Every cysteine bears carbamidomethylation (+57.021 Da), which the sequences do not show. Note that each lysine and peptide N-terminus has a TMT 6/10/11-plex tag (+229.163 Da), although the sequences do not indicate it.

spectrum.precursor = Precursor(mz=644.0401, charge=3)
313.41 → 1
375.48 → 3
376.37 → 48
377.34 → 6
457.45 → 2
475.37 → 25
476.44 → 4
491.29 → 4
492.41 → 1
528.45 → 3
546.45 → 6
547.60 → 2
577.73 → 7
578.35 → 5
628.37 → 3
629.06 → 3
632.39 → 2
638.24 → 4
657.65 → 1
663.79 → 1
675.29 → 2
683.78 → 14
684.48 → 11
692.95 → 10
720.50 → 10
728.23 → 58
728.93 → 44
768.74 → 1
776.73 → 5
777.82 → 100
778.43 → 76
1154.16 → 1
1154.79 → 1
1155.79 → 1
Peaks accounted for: b12^2+ (777.82); b11^2+ (728.23); y1 (376.37); y2 (475.37); b10-H2O^2+ (683.78); b10^2+ (692.95); y1 M+1 (377.34); y3 (546.45); precursor-H2O^3+ (638.24); y2 M+1 (476.44); b9^2+ (628.37); y2-H2O (457.45); y3 M+1 (547.60); b8 (1154.79)
Hits:
#1 ICPVDQLVTEAVK (0.90)
Elemental formula: C80[13C]8H150N18[15N]2O25S | Calculated monoisotopic mass: 1929.1011 Da | Cleavages seen: 5 of 12 | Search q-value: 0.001

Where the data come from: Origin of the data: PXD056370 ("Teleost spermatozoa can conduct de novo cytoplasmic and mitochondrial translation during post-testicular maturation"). Species: Sparus aurata. Protein cleavage by trypsin. Fragmentation was carried out by CID. Fragments were measured at unit resolution, so match them within 0.5 m/z.